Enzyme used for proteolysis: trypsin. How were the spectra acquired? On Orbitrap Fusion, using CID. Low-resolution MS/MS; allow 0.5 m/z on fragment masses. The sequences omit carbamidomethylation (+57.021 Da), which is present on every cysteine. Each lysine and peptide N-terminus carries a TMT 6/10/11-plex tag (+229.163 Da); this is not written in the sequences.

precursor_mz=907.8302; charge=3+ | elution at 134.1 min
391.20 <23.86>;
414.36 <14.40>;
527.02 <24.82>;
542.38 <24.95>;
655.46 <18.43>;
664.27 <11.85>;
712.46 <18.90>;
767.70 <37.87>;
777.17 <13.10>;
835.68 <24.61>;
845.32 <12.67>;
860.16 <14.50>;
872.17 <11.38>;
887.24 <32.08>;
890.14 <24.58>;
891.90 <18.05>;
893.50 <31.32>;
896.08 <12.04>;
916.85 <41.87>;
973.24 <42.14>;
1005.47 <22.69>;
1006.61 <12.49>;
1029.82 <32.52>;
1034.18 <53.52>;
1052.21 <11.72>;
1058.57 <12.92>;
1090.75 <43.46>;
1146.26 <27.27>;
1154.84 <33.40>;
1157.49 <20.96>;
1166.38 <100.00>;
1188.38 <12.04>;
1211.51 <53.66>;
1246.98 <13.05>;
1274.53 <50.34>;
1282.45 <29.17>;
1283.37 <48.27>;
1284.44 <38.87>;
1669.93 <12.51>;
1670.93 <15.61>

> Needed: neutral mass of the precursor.
(m/z − 1.00728) × 3 = 2720.469 Da.

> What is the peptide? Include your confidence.
ALQLGPSRPPTGEALNLLGTDSER [99%]

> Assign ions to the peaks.
391.20,y3
414.36,b2
527.02,b8^2
542.38,b3
655.46,b4
664.27,y6
712.46,b5
767.70,b13^2
835.68,y16^2
916.85,b16^2
973.24,b17^2
1005.47,y19^2
1029.82,b18^2
1034.18,y20^2
1058.57,b19^2
1090.75,y21^2
1154.84,y22^2
1157.49,b21-18^2 or b21-17^2
1166.38,b21^2
1211.51,y23^2
1274.53,b23^2
1669.93,y16
1670.93,y16 13C

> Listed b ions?
b2, b3, b4, b5, b8, b13, b16, b17, b18, b19, b21 and b23.

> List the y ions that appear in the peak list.
y3, y6, y16, y19, y20, y21, y22 and y23.